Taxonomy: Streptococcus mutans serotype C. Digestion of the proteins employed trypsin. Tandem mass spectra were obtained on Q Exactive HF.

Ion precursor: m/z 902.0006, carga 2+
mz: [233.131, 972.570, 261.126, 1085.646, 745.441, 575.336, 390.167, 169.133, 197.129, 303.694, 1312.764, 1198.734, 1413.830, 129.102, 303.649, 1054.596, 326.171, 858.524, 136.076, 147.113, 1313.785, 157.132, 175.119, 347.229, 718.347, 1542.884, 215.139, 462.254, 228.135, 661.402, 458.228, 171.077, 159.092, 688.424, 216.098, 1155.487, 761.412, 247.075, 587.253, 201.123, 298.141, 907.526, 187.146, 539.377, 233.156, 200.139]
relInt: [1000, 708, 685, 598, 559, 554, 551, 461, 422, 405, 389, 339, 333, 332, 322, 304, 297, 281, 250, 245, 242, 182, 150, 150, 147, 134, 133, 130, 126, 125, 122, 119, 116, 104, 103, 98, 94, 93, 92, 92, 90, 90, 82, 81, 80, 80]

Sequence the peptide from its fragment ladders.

A precursor at m/z 902.0006 with charge 2+ means a neutral mass of 1801.987 Da.

Here is the y series, read from the C-terminus and starting from water plus a proton (19.018):
y1 147.113: +128.095 = K
y3 347.229: +200.116 = a gap that fits L/I + S, or T + V (order open)
y4 462.254: +115.025 = D
y5 575.336: +113.082 = L/I
y6 688.424: +113.088 = L/I
y7 745.441: +57.017 = G
y8 858.524: +113.083 = L/I
y9 972.570: +114.046 = N
y10 1085.646: +113.076 = L/I
y11 1198.734: +113.088 = L/I
y12 1312.764: +114.030 = N
y13 1413.830: +101.066 = T
y14 1542.884: +129.054 = E
Mass difference, last y ion to MH+: 260.11 = a gap that fits L/I + M(+15.99), or P + Y (order open)

The b series is read from the N-terminus and starts from a proton (1.007):
b2 261.126: +260.119 = a gap that fits L/I + M(+15.99), or P + Y (order open)
b3 390.167: +129.041 = E
b? 718.347: +328.180 = an unassigned stretch

The steps fix [260.119]ETNLLNLGLLD[200.116]K, where a mass stands for residues that they leave open. L is written for L/I.

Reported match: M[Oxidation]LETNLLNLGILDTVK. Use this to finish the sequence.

- M[Oxidation]L: calculated 260.119, observed 260.119
- TV: calculated 200.116, observed 200.116
The peptide's calculated mass is 1801.986 Da.

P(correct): 99%
Annotation: y1-H2O 129.102, y1 147.113, b2-CH4SO 197.129, int NL-CO 200.139, int TV 201.123, int TN 216.098, int NL 228.135, a2 233.131, b2 261.126, b3-CH4SO 326.171, y3 347.229, b3 390.167, y4 462.254, y5 575.336, b5-H2O 587.253, y6 688.424, b6 718.347, y7 745.441, y8 858.524, y9 972.570, y10 1085.646, y11 1198.734, y12 1312.764, y13 1413.830, y14 1542.884